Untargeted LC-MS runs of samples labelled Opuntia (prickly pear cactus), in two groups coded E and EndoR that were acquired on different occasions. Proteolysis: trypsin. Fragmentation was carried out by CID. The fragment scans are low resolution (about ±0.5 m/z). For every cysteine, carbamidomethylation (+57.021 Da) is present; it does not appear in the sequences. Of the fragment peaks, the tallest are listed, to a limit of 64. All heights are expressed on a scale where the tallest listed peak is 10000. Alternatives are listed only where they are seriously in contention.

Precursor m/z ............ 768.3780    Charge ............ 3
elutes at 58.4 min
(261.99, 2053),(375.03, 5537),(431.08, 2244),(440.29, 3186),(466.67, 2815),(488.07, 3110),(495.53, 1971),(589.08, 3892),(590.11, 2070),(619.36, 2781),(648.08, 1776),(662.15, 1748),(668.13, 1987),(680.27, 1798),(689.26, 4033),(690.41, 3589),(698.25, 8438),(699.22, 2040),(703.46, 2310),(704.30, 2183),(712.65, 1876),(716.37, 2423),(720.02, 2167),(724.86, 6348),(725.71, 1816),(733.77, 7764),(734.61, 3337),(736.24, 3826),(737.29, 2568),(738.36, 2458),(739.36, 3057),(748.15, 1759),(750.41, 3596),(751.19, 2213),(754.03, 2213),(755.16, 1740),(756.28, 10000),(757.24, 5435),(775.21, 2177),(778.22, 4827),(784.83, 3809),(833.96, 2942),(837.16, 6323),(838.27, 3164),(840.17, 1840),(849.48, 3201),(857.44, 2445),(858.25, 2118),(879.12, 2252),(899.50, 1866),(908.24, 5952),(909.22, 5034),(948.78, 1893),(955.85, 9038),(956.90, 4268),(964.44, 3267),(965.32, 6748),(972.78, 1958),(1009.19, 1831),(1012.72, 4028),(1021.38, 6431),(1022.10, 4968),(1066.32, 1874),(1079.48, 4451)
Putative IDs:
1. HAGDLGNITAGDDGTATFTIIDK	confident
Precursor error: +1.9 ppm | Explained intensity: 39% | Bonds covered: 10 of 22 | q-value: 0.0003 | Measured neutral mass: 2302.112 Da
Labelled peaks: {"y2": 261.99, "y3": 375.03, "y4": 488.07, "y5": 589.08, "y6": 736.24, "y7": 837.16, "y10": 1066.32, "y14(2+)": 712.65, "b8": 778.22, "b9": 879.12, "b9(2+)": 440.29, "b13(2+)": 619.36, "b15(2+)": 698.25, "b16(2+)": 733.77, "b20(2+)": 965.32, "b21(2+)": 1021.38, "y13-H2O(2+)": 668.13, "b17-H2O(2+)": 775.21, "b7-NH3 or b14(2+)": 648.08, "y8 or b19(2+)": 908.24, "y7 M+1": 838.27}